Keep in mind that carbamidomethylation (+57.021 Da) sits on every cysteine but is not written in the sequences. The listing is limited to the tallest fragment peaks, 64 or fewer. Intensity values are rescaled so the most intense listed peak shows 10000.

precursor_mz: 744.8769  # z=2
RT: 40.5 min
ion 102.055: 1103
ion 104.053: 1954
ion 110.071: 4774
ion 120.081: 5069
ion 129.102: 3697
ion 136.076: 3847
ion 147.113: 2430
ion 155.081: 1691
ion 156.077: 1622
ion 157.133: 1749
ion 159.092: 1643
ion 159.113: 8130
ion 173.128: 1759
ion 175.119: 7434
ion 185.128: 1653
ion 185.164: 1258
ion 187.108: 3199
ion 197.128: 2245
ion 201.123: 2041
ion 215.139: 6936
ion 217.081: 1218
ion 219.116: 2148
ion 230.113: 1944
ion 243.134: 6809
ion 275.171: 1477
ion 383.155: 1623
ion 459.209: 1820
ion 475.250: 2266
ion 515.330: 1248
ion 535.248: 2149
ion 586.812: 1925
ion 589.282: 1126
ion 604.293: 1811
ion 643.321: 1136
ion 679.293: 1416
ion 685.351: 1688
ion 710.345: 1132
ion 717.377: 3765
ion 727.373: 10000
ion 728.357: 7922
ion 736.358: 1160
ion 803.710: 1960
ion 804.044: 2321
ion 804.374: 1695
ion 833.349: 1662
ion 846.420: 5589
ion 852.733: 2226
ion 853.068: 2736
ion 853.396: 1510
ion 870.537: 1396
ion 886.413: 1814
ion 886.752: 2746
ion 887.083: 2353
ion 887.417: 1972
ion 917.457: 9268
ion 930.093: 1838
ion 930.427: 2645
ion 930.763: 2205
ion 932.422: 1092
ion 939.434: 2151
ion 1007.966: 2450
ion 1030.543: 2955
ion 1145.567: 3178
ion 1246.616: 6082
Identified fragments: [(147.11, "y1 +K"), (275.17, "y3 +GA"), (475.25, "y5 +AE"), (604.29, "y6 +E"), (717.38, "y7 +L"), (846.42, "y8 +E"), (917.46, "y9 +A"), (1030.54, "y10 +L"), (1145.57, "y11 +D"), (1246.62, "y12 +T"), (243.13, "b2 +LE"), (459.21, "b4 +TD"), (129.10, "y1-H2O"), (201.12, "y2-NH3"), (215.14, "a2"), (736.36, "precursor-NH3++"), (102.06, "immonium E")]
Potential peptides:
1. LETDLAELEAEGAK, 0.99
Chemical formula: C63H105N15O26
Share of listed intensity explained: 34%
Backbone bonds with an ion: 10 of 13
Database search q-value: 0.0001
From protein: DNA-directed RNA polymerase subunit beta' (rpoC, A0ABY3GSF2)
Location: 177-190
Organism: Streptomyces albidoflavus
Measured neutral mass: 1487.739 Da

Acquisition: The digest was prepared with trypsin. The measurements used Orbitrap Exploris 480 as the mass spectrometer and HCD for fragmentation.